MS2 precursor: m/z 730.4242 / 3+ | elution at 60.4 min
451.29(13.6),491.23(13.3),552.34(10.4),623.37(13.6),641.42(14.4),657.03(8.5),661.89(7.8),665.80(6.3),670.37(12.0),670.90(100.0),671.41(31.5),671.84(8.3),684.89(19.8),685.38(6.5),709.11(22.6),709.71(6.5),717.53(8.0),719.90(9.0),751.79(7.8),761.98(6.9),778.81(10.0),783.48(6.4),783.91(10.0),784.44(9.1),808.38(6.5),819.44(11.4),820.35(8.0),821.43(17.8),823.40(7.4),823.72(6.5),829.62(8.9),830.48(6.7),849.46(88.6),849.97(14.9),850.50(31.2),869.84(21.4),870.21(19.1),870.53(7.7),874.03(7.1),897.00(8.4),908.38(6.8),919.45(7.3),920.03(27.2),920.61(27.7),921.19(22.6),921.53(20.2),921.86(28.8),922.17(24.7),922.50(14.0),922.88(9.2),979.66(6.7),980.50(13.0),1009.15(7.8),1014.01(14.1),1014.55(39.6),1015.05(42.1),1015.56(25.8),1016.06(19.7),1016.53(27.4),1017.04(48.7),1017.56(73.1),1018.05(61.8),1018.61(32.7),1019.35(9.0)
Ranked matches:
* [TMTpro]-WC[Carbamidomethyl]AVSK[TMTpro]PEATK[TMTpro] (confidence 99%)
Elemental formula: C80[13C]21H164N18[15N]6O26S | Monoisotopic mass: 2188.2496 Da | Intensity explained: 29% | Order not fixed by the main ion series: C2-V4, P7-E8
Labelled peaks:
451.29(13.6) "y1",491.23(13.3) "b1",552.34(10.4) "y2",623.37(13.6) "y3",641.42(14.4) "y6 2+",657.03(8.5) "n/a",661.89(7.8) "b6-H2O 2+",665.80(6.3) "n/a",670.37(12.0) "n/a",670.90(100.0) "b6 2+",671.41(31.5) "n/a",671.84(8.3) "n/a",684.89(19.8) "y7 2+",685.38(6.5) "n/a",709.11(22.6) "n/a",709.71(6.5) "n/a",717.53(8.0) "n/a",719.90(9.0) "n/a",751.79(7.8) "n/a",761.98(6.9) "n/a",778.81(10.0) "n/a",783.48(6.4) "n/a",783.91(10.0) "b8 2+",784.44(9.1) "n/a",808.38(6.5) "n/a",819.44(11.4) "b9 2+",820.35(8.0) "n/a",821.43(17.8) "b4",823.40(7.4) "n/a",823.72(6.5) "n/a",829.62(8.9) "n/a",830.48(6.7) "n/a",849.46(88.6) "y5",849.97(14.9) "y10 2+",850.50(31.2) "n/a",869.84(21.4) "n/a",870.21(19.1) "b10 2+",870.53(7.7) "n/a",874.03(7.1) "n/a",897.00(8.4) "n/a",908.38(6.8) "b5",919.45(7.3) "n/a",920.03(27.2) "n/a",920.61(27.7) "n/a",921.19(22.6) "n/a",921.53(20.2) "n/a",921.86(28.8) "n/a",922.17(24.7) "n/a",922.50(14.0) "n/a",922.88(9.2) "n/a",979.66(6.7) "n/a",980.50(13.0) "n/a",1009.15(7.8) "n/a",1014.01(14.1) "n/a",1014.55(39.6) "n/a",1015.05(42.1) "n/a",1015.56(25.8) "n/a",1016.06(19.7) "n/a",1016.53(27.4) "n/a",1017.04(48.7) "n/a",1017.56(73.1) "n/a",1018.05(61.8) "n/a",1018.61(32.7) "n/a",1019.35(9.0) "n/a"

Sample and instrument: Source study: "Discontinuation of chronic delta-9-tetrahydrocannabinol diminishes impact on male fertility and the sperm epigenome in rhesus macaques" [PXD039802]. Sample organism: Macaca mulatta. Sample details: run type: fraction series; material: seminal fluid; mixed conditions: pre-THC, moderate THC, heavy THC and post-discontinuation samples plus pooled reference. Digestion was done with trypsin. The mass spectrometer was Orbitrap Fusion. Expect fragment mass errors of up to 0.5 m/z.